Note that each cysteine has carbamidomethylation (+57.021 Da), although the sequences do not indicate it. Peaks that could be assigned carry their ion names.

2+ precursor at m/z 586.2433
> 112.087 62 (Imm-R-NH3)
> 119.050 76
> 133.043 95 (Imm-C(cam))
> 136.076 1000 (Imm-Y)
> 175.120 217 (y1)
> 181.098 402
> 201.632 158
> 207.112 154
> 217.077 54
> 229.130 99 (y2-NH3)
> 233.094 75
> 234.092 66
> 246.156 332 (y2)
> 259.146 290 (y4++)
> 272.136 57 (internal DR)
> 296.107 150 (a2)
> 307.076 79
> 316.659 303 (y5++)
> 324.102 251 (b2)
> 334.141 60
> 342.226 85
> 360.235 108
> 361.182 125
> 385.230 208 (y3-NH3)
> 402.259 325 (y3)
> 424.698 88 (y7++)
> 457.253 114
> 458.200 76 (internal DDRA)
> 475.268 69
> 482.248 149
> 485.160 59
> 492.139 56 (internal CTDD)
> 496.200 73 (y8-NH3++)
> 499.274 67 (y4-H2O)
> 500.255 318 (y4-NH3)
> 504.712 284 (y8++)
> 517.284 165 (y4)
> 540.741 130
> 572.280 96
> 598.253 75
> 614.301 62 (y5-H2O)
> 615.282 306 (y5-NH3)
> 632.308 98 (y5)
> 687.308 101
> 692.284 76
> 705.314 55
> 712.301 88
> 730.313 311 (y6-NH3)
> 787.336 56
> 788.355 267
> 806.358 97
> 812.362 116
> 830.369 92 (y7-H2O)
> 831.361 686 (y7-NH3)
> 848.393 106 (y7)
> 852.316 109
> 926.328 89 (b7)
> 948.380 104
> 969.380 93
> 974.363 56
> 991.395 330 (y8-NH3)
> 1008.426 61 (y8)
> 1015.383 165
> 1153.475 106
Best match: YCTDDDRAR
Conf.: 99%
PTMs: only the fixed ones
Theoretical neutral mass: 1170.4724 Da
Precursor mass error: -0.3 ppm
Matched intensity: 65%
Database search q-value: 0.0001
Precursor neutral mass: 1170.472 Da

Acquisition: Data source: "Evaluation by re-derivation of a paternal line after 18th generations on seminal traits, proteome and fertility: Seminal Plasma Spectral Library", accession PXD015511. Sample species: Oryctolagus cuniculus. Recorded for this sample: strain: paternal line R; material: seminal plasma; extract: 1D SDS-PAGE gel slices, in-gel trypsin digest. Proteins were cut into peptides with trypsin. Mass spectrometer used: TripleTOF 5600.